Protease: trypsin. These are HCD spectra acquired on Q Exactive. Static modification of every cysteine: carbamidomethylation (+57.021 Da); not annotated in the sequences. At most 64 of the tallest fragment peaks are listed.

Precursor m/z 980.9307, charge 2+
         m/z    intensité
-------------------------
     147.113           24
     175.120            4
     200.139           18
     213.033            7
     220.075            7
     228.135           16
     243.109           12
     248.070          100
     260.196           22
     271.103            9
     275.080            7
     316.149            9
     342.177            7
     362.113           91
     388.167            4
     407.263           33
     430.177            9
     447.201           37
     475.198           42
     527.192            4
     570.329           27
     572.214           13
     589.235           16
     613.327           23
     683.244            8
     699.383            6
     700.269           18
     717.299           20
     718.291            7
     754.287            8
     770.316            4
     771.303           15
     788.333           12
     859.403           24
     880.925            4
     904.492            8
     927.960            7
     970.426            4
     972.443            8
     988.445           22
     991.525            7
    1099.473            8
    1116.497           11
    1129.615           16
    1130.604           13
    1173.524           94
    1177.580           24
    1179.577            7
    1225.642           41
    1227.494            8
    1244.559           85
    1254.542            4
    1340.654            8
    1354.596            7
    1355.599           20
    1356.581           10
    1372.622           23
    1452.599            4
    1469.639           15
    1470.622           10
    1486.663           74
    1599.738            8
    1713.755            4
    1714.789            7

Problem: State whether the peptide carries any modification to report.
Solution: None.

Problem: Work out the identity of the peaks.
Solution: 147.113 y1+ +K, 260.196 y2+ +L, 407.263 y3+ +F, 570.329 y4+ +Y, 859.403 y6+ +CE, 988.445 y7+ +E, 1116.497 y8+ +Q, 1173.524 y9+ +G, 1244.559 y10+ +A, 1372.622 y11+ +Q, 1486.663 y12+ +N, 1599.738 y13+ +I, 248.070 b2+ +SC, 362.113 b3+ +N, 475.198 b4+ +I, 589.235 b5+ +N, 717.299 b6+ +Q, 788.333 b7+ +A, 970.426 y7-H2O+, 1099.473 y8-NH3+, 1354.596 y11-H2O+, 1355.599 y11-NH3+, 1469.639 y12-NH3+, 572.214 b5-NH3+, 700.269 b6-NH3+, 770.316 b7-H2O+, 771.303 b7-NH3+, 220.075 a2+, 447.201 a4+, 200.139 internal-NI-CO, 228.135 internal-NI, 243.109 internal-NQ, 275.080 internal-CN, 342.177 internal-NIN, 388.167 internal-CNI

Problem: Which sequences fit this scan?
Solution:
1. SCNINQAGQECEYFLK, very strong

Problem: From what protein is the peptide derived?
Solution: Uncharacterized protein (PSYICH_LOCUS5298, A0A9P0CR63), residues 78 to 93.

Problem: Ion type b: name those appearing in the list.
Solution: b2, b3, b4, b5, b6 and b7.

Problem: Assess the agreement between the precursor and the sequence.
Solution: The calculated value is m/z 980.9300, and the resulting error is +0.7 ppm.

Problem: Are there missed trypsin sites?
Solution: None.